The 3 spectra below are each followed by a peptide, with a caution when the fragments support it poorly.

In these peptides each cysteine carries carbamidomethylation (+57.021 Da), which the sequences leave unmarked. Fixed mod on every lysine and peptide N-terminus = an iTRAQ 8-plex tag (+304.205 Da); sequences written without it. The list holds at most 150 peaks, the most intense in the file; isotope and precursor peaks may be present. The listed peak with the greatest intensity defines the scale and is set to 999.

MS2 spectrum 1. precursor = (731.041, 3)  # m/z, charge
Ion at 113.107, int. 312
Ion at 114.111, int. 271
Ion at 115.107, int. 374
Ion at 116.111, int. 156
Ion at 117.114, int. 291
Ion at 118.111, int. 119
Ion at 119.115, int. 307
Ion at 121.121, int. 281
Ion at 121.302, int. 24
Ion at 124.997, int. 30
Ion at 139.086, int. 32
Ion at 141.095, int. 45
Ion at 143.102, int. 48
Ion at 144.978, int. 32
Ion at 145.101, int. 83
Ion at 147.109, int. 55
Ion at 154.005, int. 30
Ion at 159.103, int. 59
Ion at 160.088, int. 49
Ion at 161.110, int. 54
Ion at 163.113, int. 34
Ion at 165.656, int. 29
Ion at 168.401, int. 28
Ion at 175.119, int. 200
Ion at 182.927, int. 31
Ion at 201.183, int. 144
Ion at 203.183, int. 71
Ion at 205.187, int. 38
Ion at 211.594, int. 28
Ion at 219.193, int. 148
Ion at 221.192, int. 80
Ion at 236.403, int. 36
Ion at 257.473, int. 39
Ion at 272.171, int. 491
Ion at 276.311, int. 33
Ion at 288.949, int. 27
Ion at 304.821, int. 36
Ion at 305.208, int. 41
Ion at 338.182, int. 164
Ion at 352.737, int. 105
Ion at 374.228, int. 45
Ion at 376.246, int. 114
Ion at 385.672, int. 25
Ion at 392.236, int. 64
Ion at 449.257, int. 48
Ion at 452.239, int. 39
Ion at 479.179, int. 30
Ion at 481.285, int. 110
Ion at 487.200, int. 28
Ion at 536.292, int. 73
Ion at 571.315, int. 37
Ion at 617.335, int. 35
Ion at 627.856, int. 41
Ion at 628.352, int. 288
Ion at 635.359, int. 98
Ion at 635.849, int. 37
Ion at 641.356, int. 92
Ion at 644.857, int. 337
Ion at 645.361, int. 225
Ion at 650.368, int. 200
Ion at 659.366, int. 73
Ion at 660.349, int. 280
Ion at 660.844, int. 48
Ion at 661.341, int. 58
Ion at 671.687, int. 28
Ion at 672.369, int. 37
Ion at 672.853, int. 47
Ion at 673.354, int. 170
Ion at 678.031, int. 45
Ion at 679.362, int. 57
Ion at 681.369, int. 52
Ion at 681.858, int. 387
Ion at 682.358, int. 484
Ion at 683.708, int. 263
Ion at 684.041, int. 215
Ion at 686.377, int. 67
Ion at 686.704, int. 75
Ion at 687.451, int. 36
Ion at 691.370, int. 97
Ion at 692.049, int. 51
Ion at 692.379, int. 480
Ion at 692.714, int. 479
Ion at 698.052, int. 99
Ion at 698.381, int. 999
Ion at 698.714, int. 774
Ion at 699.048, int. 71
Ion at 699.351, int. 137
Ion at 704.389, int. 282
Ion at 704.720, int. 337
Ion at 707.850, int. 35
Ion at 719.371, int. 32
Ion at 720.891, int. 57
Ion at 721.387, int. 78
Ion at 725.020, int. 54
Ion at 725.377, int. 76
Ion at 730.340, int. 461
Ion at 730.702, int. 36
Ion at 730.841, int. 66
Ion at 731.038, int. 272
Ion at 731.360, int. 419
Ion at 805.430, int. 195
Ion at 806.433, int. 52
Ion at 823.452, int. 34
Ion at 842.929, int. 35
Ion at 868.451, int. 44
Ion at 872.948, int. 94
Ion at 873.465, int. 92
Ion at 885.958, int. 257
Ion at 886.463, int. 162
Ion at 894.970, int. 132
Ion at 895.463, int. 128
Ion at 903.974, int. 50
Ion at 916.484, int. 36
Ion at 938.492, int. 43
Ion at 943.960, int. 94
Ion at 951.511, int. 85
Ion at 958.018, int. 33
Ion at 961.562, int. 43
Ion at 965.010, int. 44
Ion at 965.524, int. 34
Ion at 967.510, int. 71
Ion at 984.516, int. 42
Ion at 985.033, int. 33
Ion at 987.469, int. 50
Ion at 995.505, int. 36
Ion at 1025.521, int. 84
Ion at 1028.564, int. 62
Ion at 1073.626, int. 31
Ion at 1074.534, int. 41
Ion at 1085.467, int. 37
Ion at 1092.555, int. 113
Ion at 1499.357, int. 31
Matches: {"SGSVTS(+79.97)PTEQEPKR": 0.80, "SGSVTSPT(+79.97)EQEPKR": 0.05}
Measured neutral mass: 2190.101 Da
Peaks accounted for (top candidate): reporter = 113.107, reporter = 114.111, reporter = 115.107, reporter = 116.111, reporter = 117.114, reporter = 118.111, reporter = 119.115, reporter = 121.121, y1 = 175.119, tag ion = 305.208, y3²⁺ = 352.737, b1 = 392.236, b2 = 449.257, y5²⁺ = 481.285, b3 = 536.292, b4 = 635.359, y8-H2O²⁺ = 635.849, y8²⁺ = 644.857, y8²⁺ isotope = 645.361, y9-H3PO4²⁺ = 679.362, precursor-H3PO4³⁺ = 698.381, precursor-H3PO4³⁺ isotope = 698.714, precursor-H3PO4³⁺ 2nd isotope = 699.048, precursor³⁺ = 731.038, b6-H3PO4 = 805.430, b6-H3PO4 isotope = 806.433, y5 = 961.562

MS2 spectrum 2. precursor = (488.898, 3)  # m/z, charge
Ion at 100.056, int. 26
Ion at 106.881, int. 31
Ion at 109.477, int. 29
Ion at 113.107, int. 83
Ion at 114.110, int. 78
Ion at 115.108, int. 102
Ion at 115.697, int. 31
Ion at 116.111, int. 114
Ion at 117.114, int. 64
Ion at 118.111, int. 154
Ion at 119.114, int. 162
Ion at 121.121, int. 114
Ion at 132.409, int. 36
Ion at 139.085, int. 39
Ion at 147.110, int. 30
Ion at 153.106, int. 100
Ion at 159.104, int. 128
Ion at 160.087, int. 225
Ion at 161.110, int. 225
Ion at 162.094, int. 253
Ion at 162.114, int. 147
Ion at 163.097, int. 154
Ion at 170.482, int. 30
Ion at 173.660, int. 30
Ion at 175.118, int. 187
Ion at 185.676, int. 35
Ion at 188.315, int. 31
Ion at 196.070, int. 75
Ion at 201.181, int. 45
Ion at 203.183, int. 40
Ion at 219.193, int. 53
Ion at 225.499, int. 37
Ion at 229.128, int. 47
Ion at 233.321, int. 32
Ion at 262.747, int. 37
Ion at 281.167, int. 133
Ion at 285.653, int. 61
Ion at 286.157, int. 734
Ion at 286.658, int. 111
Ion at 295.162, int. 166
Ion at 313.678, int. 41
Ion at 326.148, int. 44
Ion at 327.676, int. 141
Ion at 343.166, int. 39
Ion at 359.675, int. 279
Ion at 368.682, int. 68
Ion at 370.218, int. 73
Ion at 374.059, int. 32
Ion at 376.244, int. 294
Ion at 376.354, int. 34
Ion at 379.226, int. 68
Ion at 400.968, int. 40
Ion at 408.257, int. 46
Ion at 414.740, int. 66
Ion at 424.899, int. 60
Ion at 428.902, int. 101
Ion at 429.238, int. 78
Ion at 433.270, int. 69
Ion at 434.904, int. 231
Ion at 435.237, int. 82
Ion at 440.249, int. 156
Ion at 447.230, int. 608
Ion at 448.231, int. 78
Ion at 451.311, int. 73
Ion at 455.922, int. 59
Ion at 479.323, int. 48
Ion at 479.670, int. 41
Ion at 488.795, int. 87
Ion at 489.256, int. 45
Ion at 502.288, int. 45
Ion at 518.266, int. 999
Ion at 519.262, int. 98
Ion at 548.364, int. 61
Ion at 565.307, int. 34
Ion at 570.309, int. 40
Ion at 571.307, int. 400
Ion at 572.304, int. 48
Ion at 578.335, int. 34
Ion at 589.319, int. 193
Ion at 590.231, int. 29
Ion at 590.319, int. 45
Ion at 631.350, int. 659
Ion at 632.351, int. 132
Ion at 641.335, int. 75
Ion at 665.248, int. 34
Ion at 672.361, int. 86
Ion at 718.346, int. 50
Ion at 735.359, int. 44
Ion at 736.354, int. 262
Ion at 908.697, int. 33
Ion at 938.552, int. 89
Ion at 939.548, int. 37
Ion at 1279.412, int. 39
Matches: {"AGS(+79.97)SM(+15.99)LASNAR": 0.65, "AGSS(+79.97)M(+15.99)LASNAR": 0.30}
Measured neutral mass: 1463.672 Da
Peaks accounted for (top candidate): reporter = 113.107, reporter = 114.110, reporter = 115.108, reporter = 116.111, reporter = 117.114, reporter = 118.111, reporter = 119.114, reporter = 121.121, y1 = 175.118, y2-NH3 = 229.128, b1 = 376.244, b2 = 433.270, y4 = 447.230, y4 isotope = 448.231, b3-H3PO4 = 502.288, y5 = 518.266, b4-H3PO4 = 589.319, b4-H3PO4 isotope = 590.319, y6 = 631.350, y6 isotope = 632.351, b5-H3PO4 = 736.354

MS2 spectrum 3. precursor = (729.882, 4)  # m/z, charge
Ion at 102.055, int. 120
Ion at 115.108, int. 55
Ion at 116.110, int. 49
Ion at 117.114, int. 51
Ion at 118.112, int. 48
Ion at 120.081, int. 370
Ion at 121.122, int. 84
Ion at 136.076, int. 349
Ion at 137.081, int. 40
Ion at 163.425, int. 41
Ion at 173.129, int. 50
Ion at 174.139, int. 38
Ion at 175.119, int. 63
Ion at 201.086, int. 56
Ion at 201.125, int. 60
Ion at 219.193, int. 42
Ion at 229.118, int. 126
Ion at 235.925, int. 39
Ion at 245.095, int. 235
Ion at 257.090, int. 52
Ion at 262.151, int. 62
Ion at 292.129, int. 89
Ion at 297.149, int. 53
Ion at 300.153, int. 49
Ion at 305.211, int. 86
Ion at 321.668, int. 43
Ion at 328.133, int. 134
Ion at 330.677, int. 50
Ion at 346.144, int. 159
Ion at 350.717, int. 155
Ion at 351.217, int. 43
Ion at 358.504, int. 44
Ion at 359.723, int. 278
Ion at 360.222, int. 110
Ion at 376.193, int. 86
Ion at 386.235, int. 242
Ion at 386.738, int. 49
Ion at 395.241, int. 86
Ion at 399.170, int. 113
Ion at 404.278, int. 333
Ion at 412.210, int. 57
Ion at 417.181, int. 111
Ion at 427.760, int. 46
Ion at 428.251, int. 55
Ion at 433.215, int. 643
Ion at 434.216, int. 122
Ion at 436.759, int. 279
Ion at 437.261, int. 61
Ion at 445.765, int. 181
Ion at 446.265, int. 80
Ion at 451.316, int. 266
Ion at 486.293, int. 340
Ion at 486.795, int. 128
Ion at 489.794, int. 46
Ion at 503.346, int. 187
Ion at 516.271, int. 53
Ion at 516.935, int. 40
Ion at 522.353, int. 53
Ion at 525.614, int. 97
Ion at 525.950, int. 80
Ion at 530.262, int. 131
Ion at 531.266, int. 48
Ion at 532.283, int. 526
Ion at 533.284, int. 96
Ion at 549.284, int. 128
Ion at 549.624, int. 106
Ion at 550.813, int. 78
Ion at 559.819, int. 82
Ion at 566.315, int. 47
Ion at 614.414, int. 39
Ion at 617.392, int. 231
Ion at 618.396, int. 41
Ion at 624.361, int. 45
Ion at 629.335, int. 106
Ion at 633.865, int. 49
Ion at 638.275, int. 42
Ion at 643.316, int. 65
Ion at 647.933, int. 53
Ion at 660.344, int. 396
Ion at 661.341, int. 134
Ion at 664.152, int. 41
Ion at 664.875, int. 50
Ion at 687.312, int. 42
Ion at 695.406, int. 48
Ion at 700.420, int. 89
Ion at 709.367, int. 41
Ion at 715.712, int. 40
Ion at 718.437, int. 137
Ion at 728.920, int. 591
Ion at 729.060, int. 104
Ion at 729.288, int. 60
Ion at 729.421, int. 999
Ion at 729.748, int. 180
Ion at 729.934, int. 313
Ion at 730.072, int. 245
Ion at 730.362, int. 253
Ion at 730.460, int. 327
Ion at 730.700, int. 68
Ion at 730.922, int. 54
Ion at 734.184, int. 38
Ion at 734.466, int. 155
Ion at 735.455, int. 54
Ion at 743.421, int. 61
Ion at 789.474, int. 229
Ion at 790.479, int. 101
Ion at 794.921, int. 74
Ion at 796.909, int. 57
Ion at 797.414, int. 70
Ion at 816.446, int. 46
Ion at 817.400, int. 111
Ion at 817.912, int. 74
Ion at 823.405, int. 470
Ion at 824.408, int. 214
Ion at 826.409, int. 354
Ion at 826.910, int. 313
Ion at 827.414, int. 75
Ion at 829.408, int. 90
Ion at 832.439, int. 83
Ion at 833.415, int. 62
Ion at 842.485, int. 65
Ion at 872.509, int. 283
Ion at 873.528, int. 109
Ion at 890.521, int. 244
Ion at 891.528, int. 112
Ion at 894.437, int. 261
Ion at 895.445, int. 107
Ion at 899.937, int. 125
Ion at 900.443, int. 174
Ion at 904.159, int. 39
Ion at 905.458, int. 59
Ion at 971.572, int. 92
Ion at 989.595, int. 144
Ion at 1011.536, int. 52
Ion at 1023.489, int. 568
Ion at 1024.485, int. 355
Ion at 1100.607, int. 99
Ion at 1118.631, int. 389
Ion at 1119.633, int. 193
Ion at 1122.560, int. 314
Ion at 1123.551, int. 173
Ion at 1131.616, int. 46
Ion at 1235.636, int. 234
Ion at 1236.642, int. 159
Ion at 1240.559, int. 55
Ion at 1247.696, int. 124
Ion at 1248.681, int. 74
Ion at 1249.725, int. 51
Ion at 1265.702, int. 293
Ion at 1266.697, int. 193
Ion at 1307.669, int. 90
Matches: {"VVNTATVEFPM(+15.99)TALVEAYQVGNSR": 0.99}
Modified residues: oxidation on M11 | Chemical formula: C121[13C]7H206N33[15N]O41S | Measured neutral mass: 2915.499 Da
Peaks accounted for: imm. E = 102.055, reporter = 115.108, reporter = 116.110, reporter = 117.114, reporter = 118.112, reporter = 121.122, imm. Y = 136.076, imm. Y isotope = 137.081, internal-TV-CO = 173.129, y1 = 175.119, internal-EA = 201.086, internal-TV = 201.125, internal-VE = 229.118, internal-PM(+15.99) = 245.095, y2 = 262.151, internal-YQ = 292.129, internal-VEA = 300.153, tag ion = 305.211, y6-H2O²⁺ = 321.668, internal-PM(+15.99)T-H2O = 328.133, y6²⁺ = 330.677, internal-PM(+15.99)T = 346.144, y3 = 376.193, b1 = 404.278, y7²⁺ = 412.210, internal-PM(+15.99)TA = 417.181, y4 = 433.215, y4 isotope = 434.216, b2 = 503.346, internal-PM(+15.99)TAL = 530.262, internal-PM(+15.99)TAL isotope = 531.266, y5 = 532.283, y5 isotope = 533.284, b3 = 617.392, b3 isotope = 618.396, internal-PM(+15.99)TALV = 629.335, y6-NH3 = 643.316, y6 = 660.344, b4-H2O = 700.420, b4 = 718.437, b5 = 789.474, b5 isotope = 790.479, y15-H2O²⁺ = 817.400, y7 = 823.405, y7 isotope = 824.408, y15²⁺ = 826.409, y15²⁺ isotope = 826.910, y15²⁺ 2nd isotope = 827.414, b6-H2O = 872.509, b6 = 890.521, b6 isotope = 891.528, y8 = 894.437, y8 isotope = 895.445, y16²⁺ = 899.937, y16²⁺ isotope = 900.443, b7-H2O = 971.572, b7 = 989.595, y9 = 1023.489, y9 isotope = 1024.485, b8-H2O = 1100.607, b8 = 1118.631, b8 isotope = 1119.633, y10 = 1122.560, y11 = 1235.636, y11 isotope = 1236.642, b9-H2O = 1247.696, b9-NH3 = 1248.681, b9 = 1265.702, b9 isotope = 1266.697

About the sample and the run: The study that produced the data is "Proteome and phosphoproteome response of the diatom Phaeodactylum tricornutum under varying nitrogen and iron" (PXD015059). The biological material was derived from Phaeodactylum tricornutum. The protease used was trypsin. Instrument = LTQ Orbitrap Velos.